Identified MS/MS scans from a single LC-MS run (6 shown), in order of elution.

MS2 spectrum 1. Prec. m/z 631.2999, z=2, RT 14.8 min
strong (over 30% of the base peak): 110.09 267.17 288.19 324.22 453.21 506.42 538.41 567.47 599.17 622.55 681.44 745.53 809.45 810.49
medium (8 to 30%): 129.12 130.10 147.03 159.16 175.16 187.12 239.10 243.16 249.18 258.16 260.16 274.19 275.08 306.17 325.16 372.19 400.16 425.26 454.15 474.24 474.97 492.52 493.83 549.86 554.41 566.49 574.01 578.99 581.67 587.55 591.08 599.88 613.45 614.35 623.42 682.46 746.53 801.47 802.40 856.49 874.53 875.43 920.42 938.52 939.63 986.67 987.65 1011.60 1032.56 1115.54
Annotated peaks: 147.03 [y1 +K] | 260.16 [y2 +L] | 809.45 [y7] | 938.52 [y8 +E] | 538.41 [y9²⁺ +H] | 187.12 [b2 +SV] | 324.22 [b3 +H] | 453.21 [b4 +E] | 1115.54 [b10] | 129.12 [y1-H2O] | 243.16 [y2-NH3] | 920.42 [y8-H2O] | 306.17 [b3-H2O] | 159.16 [a2] | 425.26 [a4] | 622.55 [parent-H2O²⁺] | 110.09 [Imm-H] | 454.15 [b4 13C] | 810.49 [y7 13C] | 939.63 [y8 13C]
Potential peptides:
* SVHEPM(ox)M(ox)TGLK	near certain
Calculated mass: 1260.5842 Da | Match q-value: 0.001 | Precursor neutral mass: 1260.585 Da

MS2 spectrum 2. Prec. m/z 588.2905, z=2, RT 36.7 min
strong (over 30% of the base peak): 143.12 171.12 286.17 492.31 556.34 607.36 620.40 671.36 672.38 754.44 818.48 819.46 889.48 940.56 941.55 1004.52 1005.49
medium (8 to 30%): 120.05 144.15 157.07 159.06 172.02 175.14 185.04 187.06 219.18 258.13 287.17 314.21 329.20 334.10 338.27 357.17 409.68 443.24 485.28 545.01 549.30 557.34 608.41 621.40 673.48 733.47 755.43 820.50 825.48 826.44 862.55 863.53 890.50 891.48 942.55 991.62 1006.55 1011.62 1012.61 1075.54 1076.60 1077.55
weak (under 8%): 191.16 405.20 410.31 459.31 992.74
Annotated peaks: 175.14 [y1 +R] | 549.30 [y4 +TLC(cam)] | 620.40 [y5 +A] | 733.47 [y6 +I] | 862.55 [y7 +E] | 991.62 [y8 +E] | 545.01 [y9²⁺ +P] | 185.04 [b2 +SP] | 314.21 [b3 +E] | 443.24 [b4 +E] | 556.34 [b5 +I] | 286.17 [a3] | 157.07 [a2 or y1-H2O] | 557.34 [b5 13C] | 621.40 [y5 13C] | 863.53 [y7 13C] | 992.74 [y8 13C]
Potential peptides:
* SPEEIATLC(cam)R	very likely
Calculated mass: 1174.5652 Da | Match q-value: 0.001 | Precursor neutral mass: 1174.566 Da

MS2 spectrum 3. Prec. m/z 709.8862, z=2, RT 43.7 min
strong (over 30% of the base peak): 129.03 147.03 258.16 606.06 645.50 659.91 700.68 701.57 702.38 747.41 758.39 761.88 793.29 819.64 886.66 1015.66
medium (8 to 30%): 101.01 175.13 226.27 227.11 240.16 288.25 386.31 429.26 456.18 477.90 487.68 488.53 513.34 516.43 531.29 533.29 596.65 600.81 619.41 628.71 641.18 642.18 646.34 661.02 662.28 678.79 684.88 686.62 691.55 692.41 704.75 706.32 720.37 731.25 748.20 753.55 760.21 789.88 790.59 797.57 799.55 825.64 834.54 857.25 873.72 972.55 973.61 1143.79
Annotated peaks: 147.03 [y1 +K] | 533.29 [y4 +EQE] | 516.43 [b4] | 645.50 [b5 +E] | 758.39 [b6 +L] | 886.66 [b7 +Q] | 1015.66 [b8 +E] | 1143.79 [b9 +Q] | 386.31 [y3-H2O] | 129.03 [a1 or y1-H2O] | 700.68 [parent-H2O²⁺] | 646.34 [b5 13C]
Potential peptides:
* RLVFELQEQEK	near certain
Calculated mass: 1417.7565 Da | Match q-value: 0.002 | Precursor neutral mass: 1417.758 Da

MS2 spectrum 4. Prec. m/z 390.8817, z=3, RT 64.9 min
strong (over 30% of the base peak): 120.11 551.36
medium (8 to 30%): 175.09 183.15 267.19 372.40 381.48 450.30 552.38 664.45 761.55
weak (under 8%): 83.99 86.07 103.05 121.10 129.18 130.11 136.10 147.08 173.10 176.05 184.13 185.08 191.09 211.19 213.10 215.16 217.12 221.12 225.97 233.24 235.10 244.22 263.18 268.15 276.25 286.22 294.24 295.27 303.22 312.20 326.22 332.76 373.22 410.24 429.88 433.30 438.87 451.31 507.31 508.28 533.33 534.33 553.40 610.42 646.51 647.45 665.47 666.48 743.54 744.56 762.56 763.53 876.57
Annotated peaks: 175.09 [y1 +R] | 303.22 [y2 +K] | 450.30 [y3 +F] | 551.36 [y4 +T] | 276.25 [y4²⁺] | 664.45 [y5 +L] | 332.76 [y5²⁺] | 761.55 [y6 +P] | 381.48 [y6²⁺] | 438.87 [y7²⁺ +D] | 410.24 [b3 +FFD] | 286.22 [y2-NH3] | 647.45 [y5-NH3] | 372.40 [y6-H2O²⁺] | 267.19 [a2] | 86.07 [Imm-L/I] | 120.11 [Imm-F] | 451.31 [y3 13C] | 552.38 [y4 13C] | 665.47 [y5 13C] | 762.56 [y6 13C]
Potential peptides:
* FFDPLTFKR	near certain
Calculated mass: 1169.6233 Da | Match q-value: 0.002 | Precursor neutral mass: 1169.623 Da

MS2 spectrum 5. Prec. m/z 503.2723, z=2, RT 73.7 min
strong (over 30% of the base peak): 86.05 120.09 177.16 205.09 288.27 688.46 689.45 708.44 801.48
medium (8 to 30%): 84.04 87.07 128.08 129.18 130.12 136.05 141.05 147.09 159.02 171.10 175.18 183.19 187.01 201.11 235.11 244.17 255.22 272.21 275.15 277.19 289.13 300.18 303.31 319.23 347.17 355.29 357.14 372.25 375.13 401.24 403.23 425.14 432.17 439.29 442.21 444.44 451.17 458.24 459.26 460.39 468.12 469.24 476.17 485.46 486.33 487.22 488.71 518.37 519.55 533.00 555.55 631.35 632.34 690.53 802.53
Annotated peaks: 175.18 [y1 +R] | 288.27 [y2 +I] | 403.23 [y3 +D] | 518.37 [y4 +D] | 631.35 [y5 +L] | 688.46 [y6 +G] | 801.48 [y7 +L] | 401.24 [y7²⁺] | 205.09 [b2 +GF] | 300.18 [b3-H2O] | 177.16 [a2] | 86.05 [Imm-L/I] | 120.09 [Imm-F] | 689.45 [y6 13C] | 802.53 [y7 13C]
Potential peptides:
* GFLGLDDIR	near certain
Calculated mass: 1004.5291 Da | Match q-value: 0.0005 | Precursor neutral mass: 1004.530 Da

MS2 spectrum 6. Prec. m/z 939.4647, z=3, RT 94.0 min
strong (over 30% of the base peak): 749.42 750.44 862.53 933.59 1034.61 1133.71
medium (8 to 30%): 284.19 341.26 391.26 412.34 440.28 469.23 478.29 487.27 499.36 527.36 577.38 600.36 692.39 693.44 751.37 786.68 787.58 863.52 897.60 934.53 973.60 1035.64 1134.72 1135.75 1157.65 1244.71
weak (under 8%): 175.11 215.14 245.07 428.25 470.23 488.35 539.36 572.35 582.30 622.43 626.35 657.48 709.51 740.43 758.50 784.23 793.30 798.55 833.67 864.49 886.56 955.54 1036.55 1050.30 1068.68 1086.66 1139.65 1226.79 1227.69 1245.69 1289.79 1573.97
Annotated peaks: 175.11 [y1 +R] | 391.26 [y3 +SE] | 478.29 [y4 +S] | 577.38 [y5 +V] | 692.39 [y6 +D] | 749.42 [y7 +G] | 862.53 [y8 +L] | 1034.61 [y10 +TA] | 1133.71 [y11 +V] | 1289.79 [y13 +GV] | 487.27 [b4] | 600.36 [b5 +I] | 657.48 [b6 +G] | 758.50 [b7 +T] | 886.56 [b8 +Q] | 973.60 [b9 +S] | 1086.66 [b10 +L] | 1157.65 [b11 +A] | 1244.71 [b12 +S] | 469.23 [b4-H2O] | 582.30 [b5-H2O] | 740.43 [b7-H2O] | 955.54 [b9-H2O] | 1068.68 [b10-H2O] | 1139.65 [b11-H2O] | 1226.79 [b12-H2O] | 833.67 [b17-H2O²⁺] | 215.14 [a2] | 572.35 [a5] | 488.35 [b4 13C] | 750.44 [y7 13C] | 863.52 [y8 13C] | 1035.64 [y10 13C] | 1134.72 [y11 13C] | 1245.69 [b12 13C]
Potential peptides:
* EIEDIGTQSLASPADGVVTALGDVSSER	near certain
Calculated mass: 2815.3723 Da | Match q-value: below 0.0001 | Precursor neutral mass: 2815.372 Da

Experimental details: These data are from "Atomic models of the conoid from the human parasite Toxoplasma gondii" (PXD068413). Derived from Toxoplasma gondii. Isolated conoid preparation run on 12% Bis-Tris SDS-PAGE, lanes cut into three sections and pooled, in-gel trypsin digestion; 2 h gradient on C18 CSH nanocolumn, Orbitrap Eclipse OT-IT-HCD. Enzyme: trypsin. Mass spectrometer: Orbitrap Eclipse. Fragment masses are of low resolution, good to about 0.5 m/z.